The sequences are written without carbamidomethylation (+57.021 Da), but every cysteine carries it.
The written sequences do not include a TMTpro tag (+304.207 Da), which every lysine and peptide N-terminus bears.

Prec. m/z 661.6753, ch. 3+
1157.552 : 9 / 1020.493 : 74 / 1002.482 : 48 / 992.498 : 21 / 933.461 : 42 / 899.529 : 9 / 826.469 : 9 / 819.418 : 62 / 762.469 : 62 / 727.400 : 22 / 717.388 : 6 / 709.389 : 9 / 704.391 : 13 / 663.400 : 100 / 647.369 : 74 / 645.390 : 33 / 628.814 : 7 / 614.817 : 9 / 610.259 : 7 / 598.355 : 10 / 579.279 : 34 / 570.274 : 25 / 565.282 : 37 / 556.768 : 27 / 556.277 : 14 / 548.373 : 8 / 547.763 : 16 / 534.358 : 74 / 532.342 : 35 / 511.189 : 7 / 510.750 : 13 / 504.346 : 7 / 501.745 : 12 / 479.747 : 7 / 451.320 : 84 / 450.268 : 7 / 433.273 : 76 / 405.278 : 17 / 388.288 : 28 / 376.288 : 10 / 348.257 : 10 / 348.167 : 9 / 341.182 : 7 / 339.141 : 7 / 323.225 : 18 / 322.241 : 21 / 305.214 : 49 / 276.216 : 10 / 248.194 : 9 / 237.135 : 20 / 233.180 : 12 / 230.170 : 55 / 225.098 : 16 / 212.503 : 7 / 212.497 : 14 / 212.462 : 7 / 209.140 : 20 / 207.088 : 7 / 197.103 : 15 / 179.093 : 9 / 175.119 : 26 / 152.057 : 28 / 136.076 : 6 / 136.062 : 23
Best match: QVDGDNSHVEM[Oxidation]K
Estimated confidence: 99%
Modified residues: oxidation on M11
Molecular formula: C70[13C]14H137N19[15N]4O29S
Intensity explained: 67%
Backbone bonds with an ion: 11 of 11
Protein match: Transferrin receptor protein 1 (Tfrc, Q62351)
Residues: 28-39
Taxon: Mus musculus
Residues the ladder does not order: none
Assignments: {"y(3)-CH4SO": 663.400, "y(1)": 451.320, "b(1)": 433.273, "y(2)-CH4SO": 534.358, "b(7)": 1020.493, "b(3)": 647.369, "y(4)-CH4SO": 762.469, "b(5)": 819.418, "whole tag": 305.214, "b(7)-H2O": 1002.482, "b(6)": 933.461, "b(2)": 532.342, "b(8)²⁺": 579.279, "b(8)-H2O²⁺": 570.274, "y(3)": 727.400, "a(7)": 992.498, "internal-HV": 237.135, "internal-HV-CO": 209.140, "a(1)": 405.278, "internal-SH": 225.098, "internal-SH-CO": 197.103, "b(4)": 704.391, "y(2)": 598.355, "y(4)": 826.469, "y(3)-H2O": 709.389, "b(8)": 1157.552, "y(5)-CH4SO": 899.529, "b(9)²⁺": 628.814, "internal-NSH": 339.141, "a(2)": 504.346, "internal-SH-H2O": 207.088}

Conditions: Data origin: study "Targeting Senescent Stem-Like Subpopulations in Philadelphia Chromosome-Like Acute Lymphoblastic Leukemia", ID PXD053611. Organism of origin: Mus musculus. The sample: run type: fraction series; material: leukemia cells from xenograft; health: CRLF2-rearranged Ph-like B-cell acute lymphoblastic leukemia; treatment: ruxolitinib in vivo; extract: TiO2 phosphopeptide enrichment; mixed channels: ruxolitinib 0, 3, 7, 28, 56 days in two xenograft models; fraction: 11. The proteins were cleaved with trypsin. Recorded with HCD fragmentation (instrument: Q Exactive HF).